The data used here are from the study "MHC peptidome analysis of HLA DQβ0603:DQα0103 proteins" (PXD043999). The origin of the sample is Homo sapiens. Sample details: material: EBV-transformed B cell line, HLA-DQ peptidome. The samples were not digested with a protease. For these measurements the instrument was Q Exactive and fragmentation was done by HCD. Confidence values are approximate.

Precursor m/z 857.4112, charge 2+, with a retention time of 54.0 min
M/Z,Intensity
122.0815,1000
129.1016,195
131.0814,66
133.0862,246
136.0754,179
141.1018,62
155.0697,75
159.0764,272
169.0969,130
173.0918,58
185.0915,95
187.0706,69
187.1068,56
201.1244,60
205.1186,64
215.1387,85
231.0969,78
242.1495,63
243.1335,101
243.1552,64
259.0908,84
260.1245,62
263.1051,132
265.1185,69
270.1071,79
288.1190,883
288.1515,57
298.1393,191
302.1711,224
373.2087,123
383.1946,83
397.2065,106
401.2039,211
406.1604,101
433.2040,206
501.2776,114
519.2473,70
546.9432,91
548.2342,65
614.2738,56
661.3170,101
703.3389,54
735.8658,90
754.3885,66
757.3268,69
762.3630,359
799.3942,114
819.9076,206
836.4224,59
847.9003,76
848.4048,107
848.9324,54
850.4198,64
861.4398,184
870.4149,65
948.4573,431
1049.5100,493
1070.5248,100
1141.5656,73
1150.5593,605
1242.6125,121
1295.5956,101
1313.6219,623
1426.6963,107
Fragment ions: 131.0814 [a2]; 136.0754 [Y immonium]; 159.0764 [b2]; 169.0969 [internal SV-H2O]; 187.0706 [internal GE]; 187.1068 [internal SV]; 201.1244 [internal VT]; 215.1387 [internal TL]; 243.1335 [internal EI]; 259.0908 [y2-H2O]; 260.1245 [a3]; 265.1185 [internal YT]; 270.1071 [b3-H2O]; 288.1190 [b3]; 373.2087 [a4]; 383.1946 [b4-H2O]; 401.2039 [b4]; 433.2040 [y3]; 548.2342 [y4]; 661.3170 [y5]; 762.3630 [y6]; 848.4048 [parent-H2O++]; 948.4573 [y8]; 1049.5100 [y9]; 1150.5593 [y10]; 1313.6219 [y11]; 1426.6963 [y12]
Candidate sequences: {"TGEIYTTSVTLDREE": "confident, 99%"}
PTMs: none
Molecular formula: C72H116N18O30
Calculated monoisotopic mass: 1712.8105 Da
Precursor mass error: -1.5 ppm
Explained intensity: 55%
Cleavages seen: 10 of 14
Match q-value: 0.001
Protein: Desmoglein-2 (DSG2, Q14126)
Species: Homo sapiens
Order taken from the database: T1-G2, S8-V9, R13-E15